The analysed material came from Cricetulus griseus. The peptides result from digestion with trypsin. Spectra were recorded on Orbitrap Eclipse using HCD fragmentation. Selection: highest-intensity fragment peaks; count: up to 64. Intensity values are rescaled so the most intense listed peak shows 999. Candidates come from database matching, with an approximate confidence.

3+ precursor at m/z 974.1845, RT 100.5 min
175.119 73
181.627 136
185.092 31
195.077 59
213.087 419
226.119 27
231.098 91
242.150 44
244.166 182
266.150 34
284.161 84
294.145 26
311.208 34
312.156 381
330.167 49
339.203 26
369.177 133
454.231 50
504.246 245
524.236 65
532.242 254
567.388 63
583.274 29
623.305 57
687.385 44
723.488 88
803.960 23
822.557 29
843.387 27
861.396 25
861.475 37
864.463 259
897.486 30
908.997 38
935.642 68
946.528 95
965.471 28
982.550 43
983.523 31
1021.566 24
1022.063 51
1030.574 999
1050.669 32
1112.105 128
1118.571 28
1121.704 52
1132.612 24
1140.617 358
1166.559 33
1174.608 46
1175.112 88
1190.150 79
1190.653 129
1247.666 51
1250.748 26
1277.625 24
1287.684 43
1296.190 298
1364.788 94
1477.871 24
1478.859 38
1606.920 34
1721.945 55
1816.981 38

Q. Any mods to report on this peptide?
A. No, there is none to report.

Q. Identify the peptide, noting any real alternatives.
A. ETVPDVGYPAGIDEINEADLVRPLLPK
Confidence: 99%

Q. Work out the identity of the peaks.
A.
244.17 → y2+
567.39 → y5+
723.49 → y6+
822.56 → y7+
935.64 → y8+
1050.67 → y9+
1121.70 → y10+
1250.75 → y11+
1364.79 → y12+
1477.87 → y13+
1606.92 → y14+
803.96 → y14++
1721.95 → y15+
861.48 → y15++
946.53 → y17++
1030.57 → y19++
1112.11 → y20++
1140.62 → y21++
1190.15 → y22++
1247.67 → y23++
1296.19 → y24++
864.46 → y24+++
897.49 → y25+++
231.10 → b2+
330.17 → b3+
861.40 → b8+
1021.57 → y19-H2O++
1022.06 → y19-NH3++
1287.68 → y24-NH3++
213.09 → b2-H2O+
312.16 → b3-H2O+
524.24 → b5-H2O+
623.31 → b6-H2O+
843.39 → b8-H2O+
226.12 → int PAG
242.15 → int AGI
339.20 → int PAGI
369.18 → int PDVG
454.23 → int PAGID
532.24 → int PDVGY
583.27 → int PAGIDE
1190.65 → y22++ isotope